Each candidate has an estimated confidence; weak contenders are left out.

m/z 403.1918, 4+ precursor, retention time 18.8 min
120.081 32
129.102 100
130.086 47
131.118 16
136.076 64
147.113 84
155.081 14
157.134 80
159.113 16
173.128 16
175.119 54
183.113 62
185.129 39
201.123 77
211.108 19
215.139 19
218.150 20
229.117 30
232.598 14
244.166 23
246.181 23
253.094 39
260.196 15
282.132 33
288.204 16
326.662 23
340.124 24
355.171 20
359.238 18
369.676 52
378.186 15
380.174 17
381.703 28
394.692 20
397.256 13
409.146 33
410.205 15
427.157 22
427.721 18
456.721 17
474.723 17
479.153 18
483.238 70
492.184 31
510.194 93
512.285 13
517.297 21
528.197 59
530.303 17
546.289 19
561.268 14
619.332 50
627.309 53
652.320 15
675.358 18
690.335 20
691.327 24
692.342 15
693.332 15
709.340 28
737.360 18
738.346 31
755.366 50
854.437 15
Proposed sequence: HDSSTVEVQDDHIK
Confidence: very high
PTMs: none | Molecular formula: C66H104N20O27 | Theoretical neutral mass: 1608.7380 Da | Precursor error: +0.1 ppm | Matched intensity: 40% | Cleavages seen: 10 of 13 | From protein: AT-rich interactive domain-containing protein 4B (ARID4B, Q4LE39) | Order not shown by the fragments: H1-D2, T5-E7
What each peak is: {"y1-H2O": 129.102, "y1-NH3": 130.086, "y1": 147.113, "b2": 253.094, "y2": 260.196, "b3": 340.124, "y6-NH3++": 369.676, "y6++": 378.186, "y3": 397.256, "b4-H2O": 409.146, "b4": 427.157, "y7++": 427.721, "y8-H2O++": 483.238, "b5-H2O": 510.194, "y4": 512.285, "y5": 627.309, "y6-H2O": 737.360, "y6-NH3": 738.346, "y6": 755.366, "y7": 854.437}

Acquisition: Taxon: Homo sapiens. Experimental condition: strain: U2OS; treatment: hydroxyurea; time: 24 h; extract: His10-SUMO-2 conjugate purification (denaturing). Protein cleavage by trypsin. Note that fragmentation was by HCD.